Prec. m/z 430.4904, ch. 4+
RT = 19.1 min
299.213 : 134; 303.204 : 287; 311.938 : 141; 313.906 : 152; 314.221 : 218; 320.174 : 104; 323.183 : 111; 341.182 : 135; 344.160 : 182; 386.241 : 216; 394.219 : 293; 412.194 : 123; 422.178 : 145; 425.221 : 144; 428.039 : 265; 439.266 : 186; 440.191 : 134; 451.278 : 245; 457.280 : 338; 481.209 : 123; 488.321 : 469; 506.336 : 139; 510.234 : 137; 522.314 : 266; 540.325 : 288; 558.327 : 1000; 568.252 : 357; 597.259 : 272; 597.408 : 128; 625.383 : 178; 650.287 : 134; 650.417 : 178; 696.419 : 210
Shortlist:
  DLSHGSAQVKAHGKKVG 0.90
Modified residues: none; Precursor error: +5.9 ppm; Explained intensity: 33%; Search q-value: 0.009; Precursor neutral mass: 1717.932 Da
Assigned peaks:
ion	m/z
y3+	303.20
int(GKK)	314.22
int(HGK)	323.18
int(GSAQ)	344.16
int(KAHG)	394.22
int(HGKK)	451.28
y5+	488.32
b5+	510.23
y6+	625.38
b7-H2O+	650.29
y7+	696.42

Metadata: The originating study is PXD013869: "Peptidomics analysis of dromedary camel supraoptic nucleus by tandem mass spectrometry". The sample was taken from Camelus dromedarius. Supraoptic nucleus extracted in aqueous 2,5-dihydroxybenzoic acid; extracts pooled by season, fractionated on C18 HPLC (HFBA) every 2 min; selected fractions analysed by nano-LC (PepMap C18, formic acid/acetonitrile) MS/MS on Bruker Impact HD with CaptiveSpray. Conditions of this sample: run type: fraction series; material: supraoptic nucleus; setting: winter; extract: aqueous 2,5-dihydroxybenzoic acid extract, C18 HPLC fraction. Enzyme: none (no digestion step). The measurements were made on impact HD.